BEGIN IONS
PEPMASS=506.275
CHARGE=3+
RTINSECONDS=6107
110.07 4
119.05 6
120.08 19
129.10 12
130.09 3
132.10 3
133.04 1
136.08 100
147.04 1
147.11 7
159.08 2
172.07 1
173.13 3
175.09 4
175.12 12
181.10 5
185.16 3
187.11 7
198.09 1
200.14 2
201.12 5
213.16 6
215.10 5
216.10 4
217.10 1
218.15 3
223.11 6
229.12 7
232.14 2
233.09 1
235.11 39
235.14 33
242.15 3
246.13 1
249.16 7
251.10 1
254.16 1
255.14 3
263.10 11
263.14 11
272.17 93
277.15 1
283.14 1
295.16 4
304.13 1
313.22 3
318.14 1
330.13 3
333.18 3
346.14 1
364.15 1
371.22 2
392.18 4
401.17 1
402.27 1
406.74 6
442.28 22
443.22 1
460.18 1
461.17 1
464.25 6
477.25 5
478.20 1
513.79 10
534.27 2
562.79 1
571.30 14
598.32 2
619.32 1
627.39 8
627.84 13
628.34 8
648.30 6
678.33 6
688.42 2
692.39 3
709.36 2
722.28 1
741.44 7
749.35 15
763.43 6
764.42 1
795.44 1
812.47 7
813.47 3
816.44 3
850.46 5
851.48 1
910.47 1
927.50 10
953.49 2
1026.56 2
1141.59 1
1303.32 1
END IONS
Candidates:
* VYLDVDANGKPLGR - 99%
Mods: none | Monoisotopic mass: 1515.8045 Da | Explained intensity: 47% | Backbone bonds with an ion: 10 of 13
Ion assignments:
136.08,imm. Y
175.12,y(1)
187.11,internal DV-CO
201.12,internal LD-CO
215.10,internal DV
229.12,internal LD
232.14,y(2)
235.14,a(2)
249.16,internal YL-CO
263.14,b(2)
277.15,internal YL
330.13,internal DVD
371.22,y(7)++
392.18,internal YLD
401.17,internal DVDA
406.74,y(8)++
442.28,y(4)
443.22,internal LDVD
464.25,y(9)++
513.79,y(10)++
562.79,y(11)-NH3++
571.30,y(11)++
619.32,y(12)-NH3++
627.39,y(6)
627.84,y(12)++
741.44,y(7)
795.44,y(8)-NH3
812.47,y(8)
910.47,y(9)-NH3
927.50,y(9)
1026.56,y(10)
1141.59,y(11)

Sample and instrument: The sample was taken from Homo sapiens. Recorded for this sample: strain: K562; treatment: none (nuclear proteome); extract: nuclear extract, FASP digest; method: label-free, UPS2 spike-in. For these spectra the fragmentation method was HCD.